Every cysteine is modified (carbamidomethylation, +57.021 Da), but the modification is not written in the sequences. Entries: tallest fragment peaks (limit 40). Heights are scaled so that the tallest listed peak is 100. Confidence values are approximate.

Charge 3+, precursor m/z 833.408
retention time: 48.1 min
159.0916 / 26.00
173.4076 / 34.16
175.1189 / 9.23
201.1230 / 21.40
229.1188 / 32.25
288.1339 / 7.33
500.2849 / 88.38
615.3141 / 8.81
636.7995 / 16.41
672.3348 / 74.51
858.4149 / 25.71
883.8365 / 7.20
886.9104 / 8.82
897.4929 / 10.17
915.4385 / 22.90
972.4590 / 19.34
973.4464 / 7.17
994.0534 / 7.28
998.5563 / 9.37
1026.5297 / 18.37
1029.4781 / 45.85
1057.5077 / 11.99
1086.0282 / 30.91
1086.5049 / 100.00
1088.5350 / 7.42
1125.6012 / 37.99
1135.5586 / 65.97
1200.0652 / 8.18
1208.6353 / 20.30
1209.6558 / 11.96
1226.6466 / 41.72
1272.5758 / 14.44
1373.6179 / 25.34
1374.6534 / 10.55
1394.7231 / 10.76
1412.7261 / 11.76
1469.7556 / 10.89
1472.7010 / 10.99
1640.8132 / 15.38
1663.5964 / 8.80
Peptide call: VEVGDILHYVTWGGGGWGDPLDR 0.99
Calculated monoisotopic mass: 2497.2026 Da; From protein: Acetophenone carboxylase delta subunit (apc4, A0A0D8FXP2); Measured neutral mass: 2497.202 Da; Order not shown by the fragments: D5-L7, H8-Y9, P20-D22
Assigned peaks: 1086.5049 = y11; 500.2849 = y4; 672.3348 = y6; 1135.5586 = y21++; 1029.4781 = y10; 1226.6466 = b11; 1125.6012 = b10; 229.1188 = b2; 1086.0282 = y20++; 159.0916 = immonium W; 858.4149 = y7; 1373.6179 = y13; 915.4385 = y8; 201.1230 = a2; 1208.6353 = b11-H2O; 972.4590 = y9; 1026.5297 = b9; 636.7995 = y12++; 1640.8132 = b16; 1272.5758 = y12; 1057.5077 = y19++; 1412.7261 = b12; 1472.7010 = y14; 1469.7556 = b13; 1394.7231 = b12-H2O; 175.1189 = y1; 886.9104 = y16++; 615.3141 = y5; 1200.0652 = y22++; 288.1339 = int. TW

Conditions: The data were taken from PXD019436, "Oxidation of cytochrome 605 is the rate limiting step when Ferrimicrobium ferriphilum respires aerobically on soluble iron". Sample from Ferrimicrobium acidiphilum DSM 19497. Sample details: strain: DSM 19497; material: cells. The proteins underwent trypsin digestion. The spectra come from Orbitrap Fusion, and fragmentation was by HCD.